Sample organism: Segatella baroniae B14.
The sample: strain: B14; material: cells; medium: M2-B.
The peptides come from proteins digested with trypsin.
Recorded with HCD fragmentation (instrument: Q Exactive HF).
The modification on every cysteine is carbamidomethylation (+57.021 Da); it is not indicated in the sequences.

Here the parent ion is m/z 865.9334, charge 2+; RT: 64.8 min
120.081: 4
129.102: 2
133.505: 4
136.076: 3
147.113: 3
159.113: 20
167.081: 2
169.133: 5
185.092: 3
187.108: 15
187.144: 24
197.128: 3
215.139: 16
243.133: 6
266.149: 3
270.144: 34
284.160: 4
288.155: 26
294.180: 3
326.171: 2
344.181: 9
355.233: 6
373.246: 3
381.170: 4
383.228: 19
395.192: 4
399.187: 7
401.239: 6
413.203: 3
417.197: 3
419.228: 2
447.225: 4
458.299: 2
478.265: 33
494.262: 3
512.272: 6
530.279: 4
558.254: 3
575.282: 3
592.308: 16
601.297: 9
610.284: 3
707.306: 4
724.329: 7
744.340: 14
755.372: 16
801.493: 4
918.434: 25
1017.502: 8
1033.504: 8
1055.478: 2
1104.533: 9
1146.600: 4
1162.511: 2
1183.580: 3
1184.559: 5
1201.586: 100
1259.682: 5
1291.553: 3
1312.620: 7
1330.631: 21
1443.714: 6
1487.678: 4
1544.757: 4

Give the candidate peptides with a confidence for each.
  SVTIEPSVYYNPSFK (very high, 99%)

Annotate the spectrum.
imm(F) (120.081); y_1-H2O+ (129.102); imm(Y) (136.076); y_1+ (147.113); a_2+ (159.113); int PS-H2O (167.081); int PS (185.092); b_2+ (187.108); int TI-CO (187.144); int TI-H2O (197.128); int TI (215.139); int IE (243.133); int PSV-H2O (266.149); b_3-H2O+ (270.144); int PSV (284.160); b_3+ (288.155); y_2+ (294.180); int TIE-H2O (326.171); int TIE (344.181); a_4+ (373.246); b_4-H2O+ (383.228); b_4+ (401.239); int EPSV (413.203); int PSVY (447.225); y_4+ (478.265); b_5-H2O+ (512.272); b_5+ (530.279); y_5-NH3+ (575.282); y_5+ (592.308); y_10++ (601.297); int PSVYY (610.284); int PSVYYN (724.329); y_6+ (755.372); y_7+ (918.434); y_8+ (1017.502); y_9+ (1104.533); y_10-H2O+ (1183.580); y_10-NH3+ (1184.559); y_10+ (1201.586); y_11-H2O+ (1312.620); y_11+ (1330.631); y_12+ (1443.714); y_13+ (1544.757)

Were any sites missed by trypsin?
No.

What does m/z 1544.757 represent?
m/z 1544.757 = y_13+; the last 13 residues (TIEPSVYYNPSFK), charge 1+.

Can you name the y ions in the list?
y1, y2, y4, y5, y6, y7, y8, y9, y10, y11, y12 and y13.

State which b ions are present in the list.
b2, b3, b4 and b5.